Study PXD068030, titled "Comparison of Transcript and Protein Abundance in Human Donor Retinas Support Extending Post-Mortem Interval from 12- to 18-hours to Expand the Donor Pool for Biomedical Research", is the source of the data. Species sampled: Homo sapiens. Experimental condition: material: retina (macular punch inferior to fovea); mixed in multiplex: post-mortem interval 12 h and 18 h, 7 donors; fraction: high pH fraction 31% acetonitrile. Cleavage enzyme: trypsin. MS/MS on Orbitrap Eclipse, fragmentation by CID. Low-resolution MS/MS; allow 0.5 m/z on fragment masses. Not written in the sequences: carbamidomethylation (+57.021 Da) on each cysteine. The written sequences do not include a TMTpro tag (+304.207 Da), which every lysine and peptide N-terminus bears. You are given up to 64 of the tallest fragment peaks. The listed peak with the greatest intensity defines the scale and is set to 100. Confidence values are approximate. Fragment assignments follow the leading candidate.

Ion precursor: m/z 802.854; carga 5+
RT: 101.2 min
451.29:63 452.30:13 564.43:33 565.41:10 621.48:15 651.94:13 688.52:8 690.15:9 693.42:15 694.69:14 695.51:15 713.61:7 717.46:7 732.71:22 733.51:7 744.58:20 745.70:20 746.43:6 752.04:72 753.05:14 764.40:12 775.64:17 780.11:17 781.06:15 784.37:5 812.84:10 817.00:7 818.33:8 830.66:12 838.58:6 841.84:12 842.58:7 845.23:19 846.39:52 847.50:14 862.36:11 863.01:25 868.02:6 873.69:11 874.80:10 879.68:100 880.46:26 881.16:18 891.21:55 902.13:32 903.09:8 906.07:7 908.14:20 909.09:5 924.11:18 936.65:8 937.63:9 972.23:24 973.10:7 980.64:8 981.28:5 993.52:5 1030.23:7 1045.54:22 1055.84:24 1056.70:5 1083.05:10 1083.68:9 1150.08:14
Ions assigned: 879.68 -> b15²⁺ | 752.04 -> y16³⁺ | 451.29 -> y1 | 846.39 -> b5 | 564.43 -> y2 | 1055.84 -> y26³⁺ | 972.23 -> b18²⁺ | 908.14 -> b16²⁺ | 924.11 -> y21³⁺ | 775.64 -> y17³⁺ | 693.42 -> y3 | 847.50 -> b5 isotope | 452.30 -> y1 isotope | 764.40 -> y4 | 565.41 -> y2 isotope | 936.65 -> b17²⁺ | 980.64 -> y23³⁺ | 717.46 -> b4 | 746.43 -> y4-H2O
ID: GLELEPGAGLFVAQAGGADPDKFQGVIAELK, 99%
PTMs: only the fixed ones; Elemental formula: C164[13C]21H296N38[15N]6O53; Calculated mass: 4009.2346 Da; Share of listed intensity explained: 47%; Bonds covered: 13 of 30; Protein match: Collagen alpha-1(XVIII) chain (COL18A1, P39060); Location: 609-639; Protein's organism: Homo sapiens; Measured neutral mass: 4009.234 Da; Stretches of unproven order: G1-L4, P6-A8, G9-L10, F11-Q14, D19-I27